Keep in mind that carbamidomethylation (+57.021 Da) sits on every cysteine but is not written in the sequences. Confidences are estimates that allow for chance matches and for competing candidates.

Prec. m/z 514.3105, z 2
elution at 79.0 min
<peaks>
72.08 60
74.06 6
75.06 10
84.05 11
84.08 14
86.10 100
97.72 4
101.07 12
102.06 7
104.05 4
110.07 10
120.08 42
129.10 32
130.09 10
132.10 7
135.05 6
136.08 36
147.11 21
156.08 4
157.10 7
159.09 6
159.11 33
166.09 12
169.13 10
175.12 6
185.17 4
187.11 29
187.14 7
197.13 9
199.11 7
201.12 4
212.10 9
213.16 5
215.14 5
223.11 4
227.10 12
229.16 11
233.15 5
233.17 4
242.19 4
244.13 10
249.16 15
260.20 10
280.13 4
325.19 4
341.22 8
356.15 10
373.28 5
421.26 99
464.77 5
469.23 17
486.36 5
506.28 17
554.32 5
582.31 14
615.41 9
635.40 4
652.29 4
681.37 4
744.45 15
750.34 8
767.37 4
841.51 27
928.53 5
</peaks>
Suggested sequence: VSPEEIIIK
Certainty: 0.99
Mods: none | Calculated mass: 1026.5961 Da | Matched intensity: 63% | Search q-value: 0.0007 | Organism: Nematostella vectensis | Residues whose order the peaks leave open: none
Fragment assignments: 72.08: V immonium | 84.05: E-H2O immonium | 84.08: K-NH3 immonium | 86.10: L/I immonium | 102.06: E immonium | 129.10: y1-H2O | 130.09: y1-NH3 | 147.11: y1 | 159.11: a2 | 187.11: b2 | 199.11: int. PE-CO | 227.10: int. PE | 242.19: y2-H2O | 260.20: y2 | 356.15: int. PEE | 373.28: y3 | 421.26: y7^2 | 464.77: y8^2 | 469.23: int. PEEI | 486.36: y4 | 582.31: int. PEEII | 615.41: y5 | 744.45: y6 | 841.51: y7 | 928.53: y8

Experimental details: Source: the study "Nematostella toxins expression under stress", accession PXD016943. Sample species: Nematostella vectensis. Three female polyps per tube frozen in liquid nitrogen, lysed in 8 M urea/400 mM ammonium bicarbonate, centrifuged, BCA assay; 10 µg protein analysed by LC-MS/MS on Q Exactive Plus, label-free quantification, technical triplicates. Sample conditions: material: whole polyps (3 females pooled); strain: North Carolina population; treatment: control (20 °C, normal conditions). The protease used was trypsin. Fragmentation = HCD.